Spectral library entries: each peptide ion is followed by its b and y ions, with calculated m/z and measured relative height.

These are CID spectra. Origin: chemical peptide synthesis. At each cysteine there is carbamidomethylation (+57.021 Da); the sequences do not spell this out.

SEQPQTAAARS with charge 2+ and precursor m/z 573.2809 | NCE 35
217.082 70 b2
262.151 40 y2
333.188 80 y3
345.140 170 b3
401.214 70 y8++
404.225 190 y4
442.193 10 b4
465.244 310 y9++
475.262 70 y5
520.760 440 b10++
529.765 30 y10++
671.299 30 b6
704.369 20 y7
742.337 70 b7
801.421 999 y8
813.374 60 b8
884.411 40 b9
929.480 70 y9

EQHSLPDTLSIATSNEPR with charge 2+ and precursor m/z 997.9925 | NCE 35
395.167 77 b3
482.199 38 b4
487.749 38 y9++
511.251 38 b9++
515.257 19 y4
594.815 38 y11++
595.283 154 b5
602.289 58 y5
652.328 38 y12++
692.336 19 b6
697.352 38 b13++
700.854 38 y13++
703.337 96 y6
740.868 58 b14++
757.396 58 y14++
774.374 211 y7
797.889 38 b15++
800.912 38 y15++
807.363 154 b7
862.410 19 b16++
869.442 230 y16++
887.458 115 y8
908.411 96 b8
910.937 38 b17++
933.471 519 y17++
974.490 250 y9
1021.495 38 b9
1087.574 58 y10
1188.622 192 y11
1221.611 58 b11
1292.648 38 b12
1303.649 38 y12
1400.702 999 y13
1480.728 19 b14
1513.786 115 y14
1600.818 77 y15
1723.813 58 b16

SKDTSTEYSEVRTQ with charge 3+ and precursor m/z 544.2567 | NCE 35
216.134 40 b2
216.608 40 b4++
248.124 90 y2
252.150 10 y4++
316.672 20 y5++
331.161 20 b3
360.188 190 y6++
375.169 50 b7++
404.225 350 y3
432.209 220 b4
441.719 280 y7++
456.701 230 b8++
500.217 220 b9++
503.294 999 y4
506.241 40 y8++
519.241 30 b5
556.765 50 y9++
564.738 290 b10++
600.281 70 y10++
614.272 280 b11++
620.289 40 b6
632.336 360 y5
692.323 509 b12++
708.318 30 y12++
719.368 340 y6
742.847 300 b13++
749.331 210 b7
882.432 70 y7
912.395 140 b8
999.427 30 b9
1128.469 10 b10

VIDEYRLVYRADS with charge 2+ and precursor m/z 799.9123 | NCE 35
571.801 170 y9++
611.278 30 y5
636.323 280 y10++
654.359 60 b10++
689.878 30 b11++
693.836 80 y11++
710.347 50 y6
747.391 999 b12++
776.394 30 b6
823.431 30 y7
889.478 20 b7
988.546 50 b8
1151.609 20 b9

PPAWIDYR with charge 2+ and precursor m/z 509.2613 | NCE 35
338.182 999 y2
452.229 20 b4
453.209 20 y3
460.735 220 y7++
565.313 20 b5
566.293 40 y4
680.340 969 b6
752.373 60 y5
823.410 60 y6
920.462 80 y7

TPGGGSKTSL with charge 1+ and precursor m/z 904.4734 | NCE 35
448.277 60 y4
457.204 50 b6
535.309 40 y5
585.299 330 b7
592.330 40 y6
649.352 190 y7
686.347 120 b8
706.373 999 y8
773.379 240 b9
803.426 100 y9

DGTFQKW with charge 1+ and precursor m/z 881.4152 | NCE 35
274.103 30 b3
333.192 140 y2
421.172 80 b4
461.251 40 y3
549.230 330 b5
608.319 70 y4
677.325 170 b6
709.367 70 y5
766.388 999 y6